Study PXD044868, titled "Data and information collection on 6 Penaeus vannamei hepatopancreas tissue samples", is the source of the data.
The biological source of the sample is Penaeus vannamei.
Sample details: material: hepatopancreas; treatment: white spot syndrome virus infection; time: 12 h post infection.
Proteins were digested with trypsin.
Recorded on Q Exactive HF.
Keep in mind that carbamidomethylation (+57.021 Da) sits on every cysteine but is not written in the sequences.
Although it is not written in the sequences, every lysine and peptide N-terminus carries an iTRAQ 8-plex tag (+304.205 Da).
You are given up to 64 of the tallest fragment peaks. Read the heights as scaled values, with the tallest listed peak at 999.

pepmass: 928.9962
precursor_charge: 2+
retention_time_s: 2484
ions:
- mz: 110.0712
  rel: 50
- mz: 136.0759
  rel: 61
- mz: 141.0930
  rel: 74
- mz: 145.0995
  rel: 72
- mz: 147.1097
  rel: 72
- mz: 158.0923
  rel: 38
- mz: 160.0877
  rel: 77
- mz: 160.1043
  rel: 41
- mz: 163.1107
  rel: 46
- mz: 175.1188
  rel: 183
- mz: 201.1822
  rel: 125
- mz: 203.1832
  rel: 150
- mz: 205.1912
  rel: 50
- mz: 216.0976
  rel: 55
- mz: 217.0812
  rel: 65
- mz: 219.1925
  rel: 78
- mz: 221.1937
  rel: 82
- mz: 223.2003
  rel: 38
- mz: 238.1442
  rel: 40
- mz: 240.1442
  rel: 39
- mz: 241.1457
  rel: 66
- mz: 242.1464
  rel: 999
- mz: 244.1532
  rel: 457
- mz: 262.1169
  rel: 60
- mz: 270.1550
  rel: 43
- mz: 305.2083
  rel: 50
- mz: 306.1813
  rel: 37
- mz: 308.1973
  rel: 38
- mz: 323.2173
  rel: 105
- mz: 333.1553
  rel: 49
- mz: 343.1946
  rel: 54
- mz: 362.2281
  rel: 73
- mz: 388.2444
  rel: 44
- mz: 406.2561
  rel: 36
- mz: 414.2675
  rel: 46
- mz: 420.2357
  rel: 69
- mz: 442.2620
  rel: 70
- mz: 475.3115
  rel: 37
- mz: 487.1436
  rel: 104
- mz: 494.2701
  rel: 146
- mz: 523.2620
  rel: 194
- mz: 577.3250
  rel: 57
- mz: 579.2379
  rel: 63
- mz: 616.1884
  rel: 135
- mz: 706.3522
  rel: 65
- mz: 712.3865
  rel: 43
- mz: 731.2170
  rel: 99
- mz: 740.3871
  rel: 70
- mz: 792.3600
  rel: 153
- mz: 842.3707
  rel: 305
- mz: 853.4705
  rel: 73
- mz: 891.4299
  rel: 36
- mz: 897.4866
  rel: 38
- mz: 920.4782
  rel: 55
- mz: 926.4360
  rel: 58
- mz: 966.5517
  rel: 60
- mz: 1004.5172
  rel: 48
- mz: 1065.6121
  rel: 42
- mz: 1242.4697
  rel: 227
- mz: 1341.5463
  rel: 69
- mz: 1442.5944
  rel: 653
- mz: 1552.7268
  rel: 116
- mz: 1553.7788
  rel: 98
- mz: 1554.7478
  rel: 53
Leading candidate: TGNYILVPGDYANR - 99%
Formula: C76[13C]7H129N22[15N]O25
Calculated monoisotopic mass: 1855.9735 Da
Protein match: Protein mesh (C7M84_003489, A0A423TMW9)
Residues: 372-385
Cleavage: one end was not made by the enzyme
Residues whose order the peaks leave open: G2-N3, P8-D10, Y11-N13
Labelled peaks: 136.0759 (Imm-Y) | 158.0923 (y1-NH3) | 175.1188 (y1) | 406.2561 (b1) | 523.2620 (y4) | 577.3250 (b3) | 740.3871 (b4) | 792.3600 (y7) | 853.4705 (b5) | 891.4299 (y8) | 920.4782 (precursor-NH3++) | 966.5517 (b6) | 1004.5172 (y9) | 1065.6121 (b7)